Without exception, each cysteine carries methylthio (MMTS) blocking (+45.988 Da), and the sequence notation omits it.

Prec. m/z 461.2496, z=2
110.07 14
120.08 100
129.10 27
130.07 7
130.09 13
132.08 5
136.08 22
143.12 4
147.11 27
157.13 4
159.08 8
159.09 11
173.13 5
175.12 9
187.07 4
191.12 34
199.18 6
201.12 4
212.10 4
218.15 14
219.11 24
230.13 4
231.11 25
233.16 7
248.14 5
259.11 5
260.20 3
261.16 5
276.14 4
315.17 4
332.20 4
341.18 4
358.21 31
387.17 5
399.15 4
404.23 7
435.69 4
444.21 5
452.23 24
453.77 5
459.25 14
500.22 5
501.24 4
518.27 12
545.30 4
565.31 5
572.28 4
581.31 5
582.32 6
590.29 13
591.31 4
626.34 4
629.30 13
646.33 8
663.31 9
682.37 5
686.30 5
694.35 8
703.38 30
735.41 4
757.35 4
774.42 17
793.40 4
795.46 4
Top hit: FALMTPNK - 0.99
Mods: none
Elemental formula: C42H68N10O11S
Mass error: +6.1 ppm
Explained intensity: 51%
Cleavages seen: 7 of 7
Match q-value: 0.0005
Protein match: E3 SUMO-protein ligase RanBP2 (Ranbp2, A0A8I5YC36)
Position in protein: 1403-1410
Measured neutral mass: 920.485 Da
Peak annotations: imm. F = 120.08 | y1-H2O = 129.10 | y1-NH3 = 130.09 | y1 = 147.11 | a2 = 191.12 | internal PN = 212.10 | b2 = 219.11 | y4++ = 230.13 | y2 = 261.16 | b3 = 332.20 | y3-NH3 = 341.18 | y3 = 358.21 | y4 = 459.25 | y5-H2O = 572.28 | y5 = 590.29 | y6 = 703.38 | y7 = 774.42

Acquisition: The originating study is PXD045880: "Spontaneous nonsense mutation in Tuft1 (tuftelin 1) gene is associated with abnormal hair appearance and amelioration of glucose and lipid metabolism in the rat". The biological material was derived from Rattus norvegicus. Recorded for this sample: strain: BXH6 recombinant inbred; material: liver; genotype: Tuft1 nonsense mutant. Proteins were proteolysed with trypsin. The instrument in this experiment was Orbitrap Exploris 480; ions were fragmented by HCD.